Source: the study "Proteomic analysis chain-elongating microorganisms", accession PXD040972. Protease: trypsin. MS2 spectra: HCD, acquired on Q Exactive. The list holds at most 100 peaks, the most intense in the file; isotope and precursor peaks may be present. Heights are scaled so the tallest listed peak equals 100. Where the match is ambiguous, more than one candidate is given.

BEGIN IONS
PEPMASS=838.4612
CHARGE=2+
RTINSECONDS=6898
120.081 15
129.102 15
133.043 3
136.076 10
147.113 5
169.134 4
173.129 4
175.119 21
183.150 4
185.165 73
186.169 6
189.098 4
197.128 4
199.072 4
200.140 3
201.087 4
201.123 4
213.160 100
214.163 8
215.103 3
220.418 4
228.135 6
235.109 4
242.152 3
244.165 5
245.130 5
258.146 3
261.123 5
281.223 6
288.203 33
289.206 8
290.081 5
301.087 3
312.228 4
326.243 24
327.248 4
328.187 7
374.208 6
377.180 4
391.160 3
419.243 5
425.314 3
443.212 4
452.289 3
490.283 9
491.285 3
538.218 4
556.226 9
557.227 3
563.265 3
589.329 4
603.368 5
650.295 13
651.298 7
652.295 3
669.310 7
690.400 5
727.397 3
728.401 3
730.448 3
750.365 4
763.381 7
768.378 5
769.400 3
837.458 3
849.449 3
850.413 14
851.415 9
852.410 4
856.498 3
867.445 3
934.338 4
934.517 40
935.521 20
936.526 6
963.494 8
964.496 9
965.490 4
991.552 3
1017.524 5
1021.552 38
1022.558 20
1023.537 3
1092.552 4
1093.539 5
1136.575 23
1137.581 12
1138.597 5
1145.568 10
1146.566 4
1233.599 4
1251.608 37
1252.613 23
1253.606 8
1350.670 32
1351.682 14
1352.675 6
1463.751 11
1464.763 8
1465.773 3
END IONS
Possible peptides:
1) IVIVDDSPFSIAMLR, 99%
Mods: none
Molecular formula: C76H126N18O22S
Monoisotopic mass: 1674.9015 Da
Precursor mass error: +3.8 ppm
Bonds covered: 12 of 14
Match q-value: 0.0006
Precursor neutral mass: 1674.908 Da
Order not shown by the fragments: I1-V2, P8-F9
What each peak is: immonium F at 120.08, int. SI-CO at 173.13, y1 at 175.12, a2 at 185.17, a2 isotope at 186.17, int. SI at 201.12, b2 at 213.16, b2 isotope at 214.16, int. VD at 215.10, int. FS at 235.11, int. PF at 245.13, y2 at 288.20, y2 isotope at 289.21, int. VIV at 312.23, b3 at 326.24, b3 isotope at 327.25, int. IVD at 328.19, y3 at 419.24, b4 at 425.31, int. IVDD at 443.21, y4 at 490.28, y4 isotope at 491.29, y5 at 603.37, y6 at 690.40, y8 at 934.52, y8 isotope at 935.52, y8 2nd isotope at 936.53, y9 at 1021.55, y9 isotope at 1022.56, y10 at 1136.58, y10 isotope at 1137.58, y11-H2O at 1233.60, y11 at 1251.61, y11 isotope at 1252.61, y11 2nd isotope at 1253.61, y12 at 1350.67, y12 isotope at 1351.68, y12 2nd isotope at 1352.68, y13 at 1463.75, y13 isotope at 1464.76, y13 2nd isotope at 1465.77